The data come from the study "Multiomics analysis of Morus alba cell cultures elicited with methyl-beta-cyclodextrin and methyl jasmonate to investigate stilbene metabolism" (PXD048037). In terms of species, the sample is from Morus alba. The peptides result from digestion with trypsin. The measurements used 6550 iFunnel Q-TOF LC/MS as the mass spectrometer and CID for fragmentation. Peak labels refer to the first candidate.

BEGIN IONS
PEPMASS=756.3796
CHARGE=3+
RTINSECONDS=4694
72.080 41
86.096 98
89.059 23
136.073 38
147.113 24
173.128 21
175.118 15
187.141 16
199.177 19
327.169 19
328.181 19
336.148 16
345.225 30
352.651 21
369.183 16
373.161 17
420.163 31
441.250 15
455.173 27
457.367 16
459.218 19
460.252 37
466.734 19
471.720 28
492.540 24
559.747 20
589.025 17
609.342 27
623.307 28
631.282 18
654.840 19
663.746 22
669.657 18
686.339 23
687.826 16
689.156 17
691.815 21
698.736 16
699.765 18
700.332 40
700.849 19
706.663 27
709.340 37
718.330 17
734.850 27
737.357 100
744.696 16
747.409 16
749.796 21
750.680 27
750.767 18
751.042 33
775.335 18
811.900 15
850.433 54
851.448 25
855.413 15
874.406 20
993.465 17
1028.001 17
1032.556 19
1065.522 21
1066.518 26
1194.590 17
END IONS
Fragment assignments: y1 = 175.118, y3 = 345.225, y4 = 460.252, y5 = 623.307, y6 = 737.357, y6^2+ = 369.183, y7 = 850.433, y9 = 1065.522, y10 = 1194.590, b12^2+ = 709.340, b7-H2O = 855.413, b8-H2O^2+ = 471.720, b12-H2O^2+ = 700.332, imm(L/I) = 86.096, imm(Y) = 136.073, y9 isotope = 1066.518
Putative peptide: IWHATTYSLENTLNYDLGR (probable, 90%)
Modified residues: none | Intensity explained: 38% | Bonds covered: 8 of 18 | Protein: Beta'-coat protein (L484_019430, W9S4T4) | Protein positions: 309-327 | Precursor neutral mass: 2266.117 Da | Order not shown by the fragments: I1-L9, N11-T12, L17-G18